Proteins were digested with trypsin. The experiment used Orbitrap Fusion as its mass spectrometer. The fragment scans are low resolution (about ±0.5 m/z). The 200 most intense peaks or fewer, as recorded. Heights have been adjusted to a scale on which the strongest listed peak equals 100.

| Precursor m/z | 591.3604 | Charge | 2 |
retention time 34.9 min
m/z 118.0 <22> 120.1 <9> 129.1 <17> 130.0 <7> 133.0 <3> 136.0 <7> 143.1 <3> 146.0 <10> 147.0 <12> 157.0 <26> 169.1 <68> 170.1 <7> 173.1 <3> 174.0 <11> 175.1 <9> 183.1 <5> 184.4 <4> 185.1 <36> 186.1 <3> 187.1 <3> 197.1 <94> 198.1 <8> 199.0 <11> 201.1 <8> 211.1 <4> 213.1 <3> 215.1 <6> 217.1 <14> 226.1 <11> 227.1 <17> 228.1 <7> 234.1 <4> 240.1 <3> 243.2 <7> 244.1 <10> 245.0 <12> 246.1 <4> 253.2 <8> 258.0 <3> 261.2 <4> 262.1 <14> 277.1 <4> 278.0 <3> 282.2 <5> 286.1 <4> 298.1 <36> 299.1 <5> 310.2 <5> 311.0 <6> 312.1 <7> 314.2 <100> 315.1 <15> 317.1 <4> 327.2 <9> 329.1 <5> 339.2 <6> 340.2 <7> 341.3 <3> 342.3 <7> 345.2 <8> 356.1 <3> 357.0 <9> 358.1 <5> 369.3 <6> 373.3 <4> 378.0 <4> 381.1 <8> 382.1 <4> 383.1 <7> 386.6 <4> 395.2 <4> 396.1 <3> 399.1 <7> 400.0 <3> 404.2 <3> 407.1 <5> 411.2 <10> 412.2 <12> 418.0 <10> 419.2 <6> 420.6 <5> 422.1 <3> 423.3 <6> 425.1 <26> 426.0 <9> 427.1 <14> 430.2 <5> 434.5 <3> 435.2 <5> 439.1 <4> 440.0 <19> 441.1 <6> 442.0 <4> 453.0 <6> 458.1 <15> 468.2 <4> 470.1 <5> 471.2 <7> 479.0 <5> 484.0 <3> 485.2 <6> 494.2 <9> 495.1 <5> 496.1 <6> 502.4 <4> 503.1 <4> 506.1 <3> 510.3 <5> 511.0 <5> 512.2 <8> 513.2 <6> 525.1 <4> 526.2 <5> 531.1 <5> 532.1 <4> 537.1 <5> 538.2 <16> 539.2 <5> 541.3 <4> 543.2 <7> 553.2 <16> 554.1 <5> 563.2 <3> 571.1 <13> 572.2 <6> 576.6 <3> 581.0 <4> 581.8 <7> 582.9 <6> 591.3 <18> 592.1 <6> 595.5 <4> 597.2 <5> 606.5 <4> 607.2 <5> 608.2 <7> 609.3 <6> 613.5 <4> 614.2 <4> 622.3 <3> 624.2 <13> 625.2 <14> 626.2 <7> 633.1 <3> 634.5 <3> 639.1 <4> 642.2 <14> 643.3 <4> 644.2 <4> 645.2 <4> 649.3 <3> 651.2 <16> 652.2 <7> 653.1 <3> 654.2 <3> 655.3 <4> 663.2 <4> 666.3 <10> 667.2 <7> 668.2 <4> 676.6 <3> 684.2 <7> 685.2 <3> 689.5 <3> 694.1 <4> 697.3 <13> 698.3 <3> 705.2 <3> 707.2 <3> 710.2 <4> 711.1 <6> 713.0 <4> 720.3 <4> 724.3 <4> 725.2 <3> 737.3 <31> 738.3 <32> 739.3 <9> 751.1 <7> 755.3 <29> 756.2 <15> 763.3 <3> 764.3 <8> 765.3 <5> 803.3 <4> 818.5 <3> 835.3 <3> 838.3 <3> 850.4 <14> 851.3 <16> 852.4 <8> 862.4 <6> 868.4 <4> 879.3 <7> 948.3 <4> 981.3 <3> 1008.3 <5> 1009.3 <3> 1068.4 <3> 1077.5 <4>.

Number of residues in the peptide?
11 residues long.

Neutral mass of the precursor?
The m/z less the proton mass (1.00728), all multiplied by 2, is 1180.706 Da.

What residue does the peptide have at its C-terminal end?
Valine, written V.

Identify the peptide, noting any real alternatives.
ALIIENTLPVV - 99%

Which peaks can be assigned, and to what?
314.2: y3
298.1: b3
185.1: b2
738.3: b7-NH3
737.3: b7-H2O
755.3: b7
157.0: a2
118.0: y1
851.3: b8-NH3
756.2: b7 M+1
427.1: y4
217.1: y2
642.2: y6
850.4: b8-H2O
199.0: y2-H2O
411.2: b4
739.3: b7-NH3 M+1
852.4: b8-NH3 M+1
643.3: y6 M+1

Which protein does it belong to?
Nuclear pore complex protein Nup75 (Nup75, A1YK02, Drosophila melanogaster), residues 658 to 668 (not unique: other genes encoding it, 1).

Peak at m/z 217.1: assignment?
Peak at m/z 217.1, assigned y2: the last 2 residues (VV), charge 1+.

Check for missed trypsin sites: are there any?
It has none.